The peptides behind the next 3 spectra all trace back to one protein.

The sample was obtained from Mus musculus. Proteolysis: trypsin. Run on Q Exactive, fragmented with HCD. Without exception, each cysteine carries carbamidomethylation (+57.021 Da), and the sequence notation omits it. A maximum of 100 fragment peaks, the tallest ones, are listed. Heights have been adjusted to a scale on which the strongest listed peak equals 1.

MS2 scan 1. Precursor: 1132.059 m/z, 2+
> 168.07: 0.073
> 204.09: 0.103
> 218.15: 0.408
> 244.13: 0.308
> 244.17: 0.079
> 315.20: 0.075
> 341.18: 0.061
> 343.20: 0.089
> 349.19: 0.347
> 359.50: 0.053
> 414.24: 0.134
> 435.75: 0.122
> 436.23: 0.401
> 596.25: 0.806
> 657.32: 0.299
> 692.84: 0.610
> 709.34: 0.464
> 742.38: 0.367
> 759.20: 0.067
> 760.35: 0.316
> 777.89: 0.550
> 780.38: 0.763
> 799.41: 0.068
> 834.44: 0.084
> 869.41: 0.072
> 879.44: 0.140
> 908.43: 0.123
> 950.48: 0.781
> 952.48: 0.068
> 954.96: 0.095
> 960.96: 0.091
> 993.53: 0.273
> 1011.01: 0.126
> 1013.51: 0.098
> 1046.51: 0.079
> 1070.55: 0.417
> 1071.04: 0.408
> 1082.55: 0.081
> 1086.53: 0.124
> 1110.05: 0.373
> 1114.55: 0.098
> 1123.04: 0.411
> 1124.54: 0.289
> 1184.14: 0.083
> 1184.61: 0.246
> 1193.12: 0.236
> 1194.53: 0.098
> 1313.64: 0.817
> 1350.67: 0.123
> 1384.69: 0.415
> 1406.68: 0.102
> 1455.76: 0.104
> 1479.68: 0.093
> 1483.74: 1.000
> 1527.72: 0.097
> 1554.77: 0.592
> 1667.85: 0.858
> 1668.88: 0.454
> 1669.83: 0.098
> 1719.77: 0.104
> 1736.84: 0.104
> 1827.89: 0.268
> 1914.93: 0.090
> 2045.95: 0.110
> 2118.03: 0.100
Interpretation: TAAVALQEEREDAVALCSMAK
Confidence in the match: confident
Could also be: nothing close
Ion assignments:
- y2, 218.15
- y3, 349.19
- y4, 436.23
- y5, 596.25
- y6, 709.34
- y7, 780.38
- y8, 879.44
- y9, 950.48
- y12, 1350.67
- y13, 1479.68
- y17^2, 960.96
- b3, 244.13
- b4, 343.20
- b5, 414.24
- b12, 1313.64
- b12^2, 657.32
- b13, 1384.69
- b13^2, 692.84
- b14, 1483.74
- b14^2, 742.38
- b15, 1554.77
- b15^2, 777.89
- b16, 1667.85
- b16^2, 834.44
- b17, 1827.89
- b18, 1914.93
- b19, 2045.95
- y15-17, 1719.77
- a4, 315.20
- precursor-18^2, 1123.04

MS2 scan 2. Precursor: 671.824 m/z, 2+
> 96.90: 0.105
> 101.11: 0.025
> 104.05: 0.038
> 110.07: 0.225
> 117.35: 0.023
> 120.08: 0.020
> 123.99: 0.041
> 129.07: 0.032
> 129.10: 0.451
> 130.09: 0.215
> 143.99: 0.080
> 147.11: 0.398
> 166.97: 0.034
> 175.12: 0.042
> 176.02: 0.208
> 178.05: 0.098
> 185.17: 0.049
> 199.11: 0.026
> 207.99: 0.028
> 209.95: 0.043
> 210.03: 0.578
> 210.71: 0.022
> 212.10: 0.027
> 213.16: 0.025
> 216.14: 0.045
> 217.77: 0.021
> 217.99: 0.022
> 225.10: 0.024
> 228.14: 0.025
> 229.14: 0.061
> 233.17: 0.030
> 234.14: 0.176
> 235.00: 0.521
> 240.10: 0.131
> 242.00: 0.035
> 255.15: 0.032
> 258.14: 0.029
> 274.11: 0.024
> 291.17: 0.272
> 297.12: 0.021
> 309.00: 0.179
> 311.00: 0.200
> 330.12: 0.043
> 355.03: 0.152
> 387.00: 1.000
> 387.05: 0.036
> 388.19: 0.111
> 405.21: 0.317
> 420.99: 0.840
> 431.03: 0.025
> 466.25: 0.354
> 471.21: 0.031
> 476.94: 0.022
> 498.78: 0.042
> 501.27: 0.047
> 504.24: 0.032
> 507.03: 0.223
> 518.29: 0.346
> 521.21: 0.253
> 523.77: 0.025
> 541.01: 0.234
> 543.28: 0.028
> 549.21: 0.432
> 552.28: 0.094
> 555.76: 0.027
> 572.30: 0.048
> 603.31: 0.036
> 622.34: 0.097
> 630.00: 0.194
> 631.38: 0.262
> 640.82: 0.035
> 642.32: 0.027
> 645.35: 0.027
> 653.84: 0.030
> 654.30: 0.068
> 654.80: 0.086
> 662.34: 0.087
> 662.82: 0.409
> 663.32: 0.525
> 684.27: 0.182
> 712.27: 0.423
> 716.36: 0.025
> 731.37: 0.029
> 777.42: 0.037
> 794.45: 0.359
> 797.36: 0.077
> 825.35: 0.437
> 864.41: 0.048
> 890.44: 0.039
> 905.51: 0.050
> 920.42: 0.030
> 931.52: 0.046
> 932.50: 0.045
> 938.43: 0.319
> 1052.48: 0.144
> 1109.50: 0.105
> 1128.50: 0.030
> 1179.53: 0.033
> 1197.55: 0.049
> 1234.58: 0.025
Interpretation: [-17.0265]-QQGDHYILNGSK
Confidence in the match: confident
Could also be: nothing close
Ion assignments:
- y1, 147.11
- y2, 234.14
- y3, 291.17
- y4, 405.21
- y5, 518.29
- y6, 631.38
- y7, 794.45
- y8^2, 466.25
- y9^2, 523.77
- y10^2, 552.28
- b2, 240.10
- b3, 297.12
- b5, 549.21
- b6, 712.27
- b7, 825.35
- b8, 938.43
- b9, 1052.48
- b10, 1109.50
- y1-18, 129.10
- y1-17, 130.09
- y2-18, 216.14
- y4-17, 388.19
- y5-17, 501.27
- y7-17, 777.42
- y10-18^2, 543.28
- b8-18, 920.42
- a2, 212.10
- a5, 521.21
- a7, 797.36
- precursor-18^2, 662.82
- precursor-17^2, 663.32
- internal LN, 228.14
- immonium K, 101.11
- immonium H, 110.07

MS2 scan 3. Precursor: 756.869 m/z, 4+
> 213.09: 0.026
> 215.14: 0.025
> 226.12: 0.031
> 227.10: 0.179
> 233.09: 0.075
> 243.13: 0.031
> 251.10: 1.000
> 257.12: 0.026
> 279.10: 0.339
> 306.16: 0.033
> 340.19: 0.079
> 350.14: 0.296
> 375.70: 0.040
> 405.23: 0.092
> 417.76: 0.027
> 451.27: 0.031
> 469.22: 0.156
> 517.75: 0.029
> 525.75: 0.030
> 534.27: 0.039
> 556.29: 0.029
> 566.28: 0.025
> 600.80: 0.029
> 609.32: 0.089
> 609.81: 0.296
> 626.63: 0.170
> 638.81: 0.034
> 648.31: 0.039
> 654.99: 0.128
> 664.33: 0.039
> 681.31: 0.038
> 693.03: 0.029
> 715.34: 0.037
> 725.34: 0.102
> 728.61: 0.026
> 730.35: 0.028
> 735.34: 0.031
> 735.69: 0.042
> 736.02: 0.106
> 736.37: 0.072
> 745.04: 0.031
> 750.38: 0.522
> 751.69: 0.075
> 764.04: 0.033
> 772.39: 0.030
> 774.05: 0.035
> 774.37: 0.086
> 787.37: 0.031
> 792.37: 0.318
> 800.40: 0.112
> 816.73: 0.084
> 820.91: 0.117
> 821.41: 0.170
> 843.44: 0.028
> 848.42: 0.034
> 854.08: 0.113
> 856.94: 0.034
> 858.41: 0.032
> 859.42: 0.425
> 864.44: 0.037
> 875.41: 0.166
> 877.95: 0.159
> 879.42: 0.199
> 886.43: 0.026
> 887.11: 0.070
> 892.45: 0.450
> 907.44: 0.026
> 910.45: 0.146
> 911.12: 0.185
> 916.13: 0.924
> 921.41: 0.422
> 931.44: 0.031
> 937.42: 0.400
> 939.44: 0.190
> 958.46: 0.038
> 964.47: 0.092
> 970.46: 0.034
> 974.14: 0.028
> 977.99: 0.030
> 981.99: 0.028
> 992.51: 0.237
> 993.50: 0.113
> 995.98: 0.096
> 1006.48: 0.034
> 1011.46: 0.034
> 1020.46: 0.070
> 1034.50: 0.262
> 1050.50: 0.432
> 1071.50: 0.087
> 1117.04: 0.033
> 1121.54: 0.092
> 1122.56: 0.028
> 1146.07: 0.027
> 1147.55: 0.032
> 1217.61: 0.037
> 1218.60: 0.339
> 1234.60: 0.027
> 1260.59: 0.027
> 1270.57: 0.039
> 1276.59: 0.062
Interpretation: DYAVQQYMRDSRVHQILEGSNEVMR
Confidence in the match: confident
Could also be: nothing close
Ion assignments:
- y2, 306.16
- y3, 405.23
- y4, 534.27
- y5, 648.31
- y6, 735.34
- y7, 792.37
- y8, 921.41
- y9, 1034.50
- y9^2, 517.75
- y15^2, 877.95
- y19^3, 774.05
- y20^3, 816.73
- y21^3, 859.42
- y22^3, 892.45
- y23^3, 916.13
- b2, 279.10
- b3, 350.14
- b10, 1270.57
- b14^2, 875.41
- b15^2, 939.44
- b15^3, 626.63
- b16^2, 995.98
- b16^3, 664.33
- b18^2, 1117.04
- b18^3, 745.04
- b19^3, 764.04
- a2, 251.10
- internal LE-28, 215.14
- internal LE, 243.13
- internal QQ, 257.12

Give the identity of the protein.
Isobutyryl-CoA dehydrogenase, mitochondrial (Acad8, Q9D7B6).

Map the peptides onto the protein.
QQGDHYILNGSK (176-187), TAAVALQEEREDAVALCSMAK (333-353), DYAVQQYMRDSRVHQILEGSNEVMR (379-403).

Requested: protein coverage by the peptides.
14%, that is 58 of 413 residues.